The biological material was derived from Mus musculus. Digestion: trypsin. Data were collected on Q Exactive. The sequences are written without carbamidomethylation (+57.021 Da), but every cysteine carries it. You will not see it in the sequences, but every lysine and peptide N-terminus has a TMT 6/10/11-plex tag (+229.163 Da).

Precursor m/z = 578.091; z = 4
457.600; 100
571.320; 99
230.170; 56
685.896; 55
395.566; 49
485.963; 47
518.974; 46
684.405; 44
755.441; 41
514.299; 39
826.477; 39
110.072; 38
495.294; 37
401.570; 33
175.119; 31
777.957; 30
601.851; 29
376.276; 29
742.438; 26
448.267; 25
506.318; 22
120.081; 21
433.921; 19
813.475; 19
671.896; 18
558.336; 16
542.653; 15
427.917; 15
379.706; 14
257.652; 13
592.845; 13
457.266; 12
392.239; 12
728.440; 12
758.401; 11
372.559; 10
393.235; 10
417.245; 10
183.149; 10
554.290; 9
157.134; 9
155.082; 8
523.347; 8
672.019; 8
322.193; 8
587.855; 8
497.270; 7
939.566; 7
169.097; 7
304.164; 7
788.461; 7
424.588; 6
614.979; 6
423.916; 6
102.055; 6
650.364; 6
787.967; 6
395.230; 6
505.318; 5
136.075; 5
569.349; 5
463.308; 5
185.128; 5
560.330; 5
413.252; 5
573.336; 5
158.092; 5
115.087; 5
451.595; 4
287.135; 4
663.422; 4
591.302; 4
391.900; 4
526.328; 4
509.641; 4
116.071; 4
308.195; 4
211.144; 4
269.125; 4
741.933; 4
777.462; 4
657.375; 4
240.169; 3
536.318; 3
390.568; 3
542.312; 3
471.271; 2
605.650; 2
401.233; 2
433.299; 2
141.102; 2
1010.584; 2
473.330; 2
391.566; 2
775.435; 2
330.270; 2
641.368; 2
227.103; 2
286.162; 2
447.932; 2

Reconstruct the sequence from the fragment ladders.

Since the precursor at m/z 578.091 has charge 4+, its neutral mass is 2308.335 Da.

y series, read from the C-terminus, starting from water plus a proton (19.018):
y1 175.119: +156.101 = R
y2 304.164: +129.045 = E
y3 417.245: +113.081 = L/I
y4 514.299: +97.054 = P
y5 571.320: +57.021 = G
y6 684.405: +113.085 = L/I
y7 755.441: +71.036 = A
y8 826.477: +71.036 = A
y9 939.566: +113.089 = L/I
Interval from the last y ion to the full peptide (MH+): 1369.78 = residues left unassigned

For the b series, read from the N-terminus and start from a proton (1.007):
b1 393.235: +392.228 = Y with the terminal +229.16
b2 506.318: +113.083 = L/I
b4 758.401: +252.083 = tentatively D + H, order unknown

Between the cleavages of b 758.401 and y 939.566, by the precursor mass: 612.38 = residues left unassigned

Together the steps give YL{252.083}{612.38}LAALGPLER, with each open stretch written as its mass. L is written for L/I.

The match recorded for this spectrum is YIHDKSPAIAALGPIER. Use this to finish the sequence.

HD weighs 252.086, for the gap of 252.083.
K(+229.16)SPA weighs 612.380, for the gap of 612.38.
Its calculated mass is 2308.331 Da, and the precursor gives 2308.335.

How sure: 99%
Explained peaks:
457.60 b8+++
571.32 y5
230.17 cleaved tag
685.90 b8++
518.97 b10+++
684.41 y6
755.44 y7
514.30 y4
826.48 y8
110.07 imm. H
495.29 b9+++
401.57 b6+++
175.12 y1
777.96 b10++
601.85 b6++
742.44 b9++
506.32 b2
433.92 b7+++
813.48 b11++
558.34 b5++
542.65 b11+++
379.71 b4++
257.65 y4++
592.85 b6-H2O++
758.40 b4
372.56 b5+++
393.24 b1
417.25 y3
183.15 int PI-CO
554.29 y5-NH3
157.13 int AI-CO
155.08 int GP
322.19 b3++
497.27 y4-NH3
939.57 y9
169.10 int PA
304.16 y2
102.06 imm. E
136.08 imm. Y
185.13 int AI
158.09 y1-NH3
287.14 y2-NH3
211.14 int PI
657.38 int DKSP
141.10 int PA-CO
641.37 b7-H2O++
286.16 y5++